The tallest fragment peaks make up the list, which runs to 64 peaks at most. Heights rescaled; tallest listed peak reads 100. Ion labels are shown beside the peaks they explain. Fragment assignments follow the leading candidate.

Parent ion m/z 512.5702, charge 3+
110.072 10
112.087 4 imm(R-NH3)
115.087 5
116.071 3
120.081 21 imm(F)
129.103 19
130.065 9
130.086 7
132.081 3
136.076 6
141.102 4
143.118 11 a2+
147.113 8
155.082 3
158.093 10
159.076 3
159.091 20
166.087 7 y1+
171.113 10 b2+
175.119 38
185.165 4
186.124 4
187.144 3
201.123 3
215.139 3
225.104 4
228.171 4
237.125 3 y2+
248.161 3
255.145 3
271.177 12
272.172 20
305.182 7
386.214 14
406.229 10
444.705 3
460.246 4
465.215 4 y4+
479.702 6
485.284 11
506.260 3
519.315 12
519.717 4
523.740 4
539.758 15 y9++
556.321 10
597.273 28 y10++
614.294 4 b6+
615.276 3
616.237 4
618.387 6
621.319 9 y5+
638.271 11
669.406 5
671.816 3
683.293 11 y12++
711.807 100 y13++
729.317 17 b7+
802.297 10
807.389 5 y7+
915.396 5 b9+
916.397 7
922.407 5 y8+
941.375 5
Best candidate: IGGDDRDADRPMAF
Confidence: near certain
Modified residues: none | Theoretical neutral mass: 1534.6834 Da | Matched intensity: 42% | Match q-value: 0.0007 | Taxon: Streptomyces peucetius | Neutral mass: 1534.689 Da | Specificity: one end was not made by the enzyme | Residues the ladder does not order: G3-D4, A8-D9, P11-M12

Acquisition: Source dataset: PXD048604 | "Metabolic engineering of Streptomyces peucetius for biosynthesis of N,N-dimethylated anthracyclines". The sample was obtained from Streptomyces peucetius subsp. caesius. Biomass lysed in SDS buffer, chloroform-methanol precipitation, RapiGest, DTT/iodoacetamide, trypsin digestion, StageTip C18 desalting; nanoLC (HSS T3 C18) on Q Exactive HF, positive DDA, MaxQuant LFQ. The peptides come from proteins digested with trypsin. These are HCD spectra acquired on Q Exactive HF.